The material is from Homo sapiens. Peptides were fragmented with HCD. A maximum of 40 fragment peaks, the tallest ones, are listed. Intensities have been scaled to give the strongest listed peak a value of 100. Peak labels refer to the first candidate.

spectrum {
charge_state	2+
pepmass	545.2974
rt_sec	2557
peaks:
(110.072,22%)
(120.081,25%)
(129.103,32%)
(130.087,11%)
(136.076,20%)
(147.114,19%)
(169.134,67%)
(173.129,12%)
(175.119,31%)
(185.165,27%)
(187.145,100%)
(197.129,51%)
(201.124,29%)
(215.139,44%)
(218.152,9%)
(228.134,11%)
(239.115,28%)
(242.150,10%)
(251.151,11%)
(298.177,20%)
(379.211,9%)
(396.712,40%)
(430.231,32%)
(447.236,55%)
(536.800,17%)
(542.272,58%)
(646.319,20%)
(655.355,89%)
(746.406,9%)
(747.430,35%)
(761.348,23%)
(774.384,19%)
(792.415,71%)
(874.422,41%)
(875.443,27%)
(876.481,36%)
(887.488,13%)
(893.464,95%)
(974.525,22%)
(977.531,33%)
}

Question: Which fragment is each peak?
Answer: 175.119 [y(1) +R] | 379.211 [y(3) +FG] | 542.272 [y(4) +Y] | 655.355 [y(5) +L] | 792.415 [y(6) +H] | 396.712 [y(6)++] | 893.464 [y(7) +T] | 447.236 [y(7)++] | 197.129 [b(2) +PV] | 298.177 [b(3) +T] | 974.525 [y(8)-H2O] | 169.134 [a(2)] | 173.129 [int. VT-CO] | 201.124 [int. VT] | 239.115 [int. TH] | 251.151 [int. HL] | 110.072 [H immonium] | 120.081 [F immonium] | 136.076 [Y immonium]

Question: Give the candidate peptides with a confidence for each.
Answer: PVTHLYFGR
Conf.: 99%

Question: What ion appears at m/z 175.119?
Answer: m/z 175.119 is due to y(1), that is, the last residue (R), charge 1+.

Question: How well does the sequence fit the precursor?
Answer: Taking 545.2956 as the calculated m/z, the error equals +3.2 ppm.